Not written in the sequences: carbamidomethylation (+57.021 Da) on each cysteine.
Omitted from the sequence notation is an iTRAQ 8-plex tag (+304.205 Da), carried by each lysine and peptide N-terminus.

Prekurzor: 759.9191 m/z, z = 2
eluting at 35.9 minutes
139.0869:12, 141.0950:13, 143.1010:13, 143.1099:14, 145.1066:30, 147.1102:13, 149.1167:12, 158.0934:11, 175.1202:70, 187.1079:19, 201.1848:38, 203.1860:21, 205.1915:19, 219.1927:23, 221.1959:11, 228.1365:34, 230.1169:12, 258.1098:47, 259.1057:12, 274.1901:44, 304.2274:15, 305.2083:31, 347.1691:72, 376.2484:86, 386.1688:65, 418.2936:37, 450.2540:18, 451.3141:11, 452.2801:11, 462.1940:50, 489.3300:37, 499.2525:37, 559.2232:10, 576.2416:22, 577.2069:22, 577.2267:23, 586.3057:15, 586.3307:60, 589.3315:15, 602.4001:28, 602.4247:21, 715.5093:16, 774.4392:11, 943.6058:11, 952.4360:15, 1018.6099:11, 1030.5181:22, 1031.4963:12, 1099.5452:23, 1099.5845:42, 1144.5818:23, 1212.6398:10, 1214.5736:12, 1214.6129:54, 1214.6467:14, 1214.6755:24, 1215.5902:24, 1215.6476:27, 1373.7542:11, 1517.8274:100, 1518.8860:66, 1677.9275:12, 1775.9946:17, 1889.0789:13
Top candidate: AILILDNDGDR [99%]
Modifications: only the fixed ones
Molecular formula: C58[13C]7H111N18[15N]O22
Calculated monoisotopic mass: 1517.8356 Da
Precursor error: -7.9 ppm
Bond coverage: 8 of 10
Protein: Coatomer subunit zeta (COPZ1, A0ABI7ZU76)
Residues: 15-25
Taxon: Felis catus
Neutral mass: 1517.824 Da
Order not shown by the fragments: L5-D6, G9-D10
Explained peaks:
139.0869:12 (none), 141.0950:13 (none), 143.1010:13 (none), 143.1099:14 (none), 145.1066:30 (none), 147.1102:13 (none), 149.1167:12 (none), 158.0934:11 (y1-NH3), 175.1202:70 (y1), 187.1079:19 (none), 201.1848:38 (none), 203.1860:21 (none), 205.1915:19 (none), 219.1927:23 (none), 221.1959:11 (none), 228.1365:34 (none), 230.1169:12 (none), 258.1098:47 (none), 259.1057:12 (none), 274.1901:44 (none), 304.2274:15 (none), 305.2083:31 (none), 347.1691:72 (y3), 376.2484:86 (b1), 386.1688:65 (none), 418.2936:37 (none), 450.2540:18 (none), 451.3141:11 (none), 452.2801:11 (none), 462.1940:50 (y4), 489.3300:37 (b2), 499.2525:37 (none), 559.2232:10 (none), 576.2416:22 (y5), 577.2069:22 (none), 577.2267:23 (none), 586.3057:15 (none), 586.3307:60 (none), 589.3315:15 (none), 602.4001:28 (none), 602.4247:21 (b3), 715.5093:16 (b4), 774.4392:11 (none), 943.6058:11 (b6), 952.4360:15 (none), 1018.6099:11 (none), 1030.5181:22 (y9), 1031.4963:12 (none), 1099.5452:23 (none), 1099.5845:42 (none), 1144.5818:23 (none), 1212.6398:10 (none), 1214.5736:12 (none), 1214.6129:54 (none), 1214.6467:14 (none), 1214.6755:24 (none), 1215.5902:24 (none), 1215.6476:27 (none), 1373.7542:11 (none), 1517.8274:100 (none), 1518.8860:66 (none), 1677.9275:12 (none), 1775.9946:17 (none), 1889.0789:13 (none)

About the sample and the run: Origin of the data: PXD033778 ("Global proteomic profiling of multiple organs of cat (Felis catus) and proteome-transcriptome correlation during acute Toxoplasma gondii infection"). organism=Felis catus. Recorded for this sample: time: 7 days post-infection. Proteins were cut into peptides with trypsin. Acquisition instrument: TripleTOF 5600.